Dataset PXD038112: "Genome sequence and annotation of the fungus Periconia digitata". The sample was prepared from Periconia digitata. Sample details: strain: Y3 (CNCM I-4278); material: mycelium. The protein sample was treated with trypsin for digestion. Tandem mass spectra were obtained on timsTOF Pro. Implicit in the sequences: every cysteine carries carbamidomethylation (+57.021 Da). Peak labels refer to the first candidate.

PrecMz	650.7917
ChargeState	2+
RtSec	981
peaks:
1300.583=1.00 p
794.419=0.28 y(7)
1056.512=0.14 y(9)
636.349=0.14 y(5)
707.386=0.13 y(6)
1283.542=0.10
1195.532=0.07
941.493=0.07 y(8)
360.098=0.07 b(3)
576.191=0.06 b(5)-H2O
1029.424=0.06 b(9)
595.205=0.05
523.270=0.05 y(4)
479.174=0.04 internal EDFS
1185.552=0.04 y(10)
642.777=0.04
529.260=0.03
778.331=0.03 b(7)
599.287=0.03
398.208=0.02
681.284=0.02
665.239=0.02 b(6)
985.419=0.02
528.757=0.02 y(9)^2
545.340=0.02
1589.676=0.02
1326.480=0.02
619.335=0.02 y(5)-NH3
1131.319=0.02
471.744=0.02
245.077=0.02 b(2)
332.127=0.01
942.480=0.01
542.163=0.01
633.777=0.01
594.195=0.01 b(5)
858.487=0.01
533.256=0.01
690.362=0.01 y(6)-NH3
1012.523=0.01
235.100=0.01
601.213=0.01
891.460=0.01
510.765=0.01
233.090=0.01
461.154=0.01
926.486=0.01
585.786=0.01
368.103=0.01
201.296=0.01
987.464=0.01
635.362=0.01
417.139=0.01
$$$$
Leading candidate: DEDFSALNHPR
Conf.: secure
Molecular formula: C55H81N17O20; Explained intensity: 76%; Species: Periconia digitata; Precursor neutral mass: 1299.569 Da; Order not shown by the fragments: N8-H9, P10-R11